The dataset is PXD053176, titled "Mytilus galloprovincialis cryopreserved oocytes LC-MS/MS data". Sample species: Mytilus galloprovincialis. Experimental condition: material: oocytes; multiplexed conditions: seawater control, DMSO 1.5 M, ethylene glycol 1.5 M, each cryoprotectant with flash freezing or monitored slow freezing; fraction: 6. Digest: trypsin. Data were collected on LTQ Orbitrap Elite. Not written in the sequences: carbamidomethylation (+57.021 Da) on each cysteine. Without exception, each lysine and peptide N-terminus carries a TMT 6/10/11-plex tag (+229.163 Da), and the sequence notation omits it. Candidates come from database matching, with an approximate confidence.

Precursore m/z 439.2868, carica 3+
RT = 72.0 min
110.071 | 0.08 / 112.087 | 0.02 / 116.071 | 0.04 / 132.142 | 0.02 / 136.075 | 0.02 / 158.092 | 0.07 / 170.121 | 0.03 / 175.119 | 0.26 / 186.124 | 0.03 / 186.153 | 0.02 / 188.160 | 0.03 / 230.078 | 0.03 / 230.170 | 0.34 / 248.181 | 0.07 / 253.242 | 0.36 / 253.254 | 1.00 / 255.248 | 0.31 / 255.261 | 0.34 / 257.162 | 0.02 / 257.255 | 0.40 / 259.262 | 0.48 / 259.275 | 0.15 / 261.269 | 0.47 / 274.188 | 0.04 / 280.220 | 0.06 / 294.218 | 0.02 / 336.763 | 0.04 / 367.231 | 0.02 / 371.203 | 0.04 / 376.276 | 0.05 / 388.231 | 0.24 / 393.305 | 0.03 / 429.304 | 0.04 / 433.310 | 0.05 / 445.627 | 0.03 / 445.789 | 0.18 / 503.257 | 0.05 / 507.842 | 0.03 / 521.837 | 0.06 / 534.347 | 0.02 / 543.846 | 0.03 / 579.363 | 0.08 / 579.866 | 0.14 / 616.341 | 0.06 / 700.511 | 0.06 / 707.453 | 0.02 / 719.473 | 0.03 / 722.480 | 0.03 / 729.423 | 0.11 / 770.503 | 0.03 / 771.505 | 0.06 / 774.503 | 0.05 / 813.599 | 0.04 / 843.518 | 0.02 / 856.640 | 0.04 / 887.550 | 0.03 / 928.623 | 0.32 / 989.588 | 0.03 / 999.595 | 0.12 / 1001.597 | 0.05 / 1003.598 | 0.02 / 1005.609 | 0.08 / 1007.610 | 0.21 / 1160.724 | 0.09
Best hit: KIIDNVR
Estimated confidence: almost certain
Other contenders: none found
Mass error: -0.3 ppm | Intensity explained: 24% | Organism: Mytilus galloprovincialis | Observed mass: 1314.839 Da | Order not shown by the fragments: none
Peak annotations:
mz,ion
175.119,y(1) +R
274.188,y(2) +V
388.231,y(3) +N
503.257,y(4) +D
616.341,y(5) +I
729.423,y(6) +I
294.218,b(1)++ +K
700.511,b(2) +I
813.599,b(3) +I
928.623,b(4) +D
521.837,b(5)++ +N
158.092,y(1)-NH3
257.162,y(2)-NH3
371.203,y(3)-NH3
112.087,Imm-R-NH3
230.170,whole tag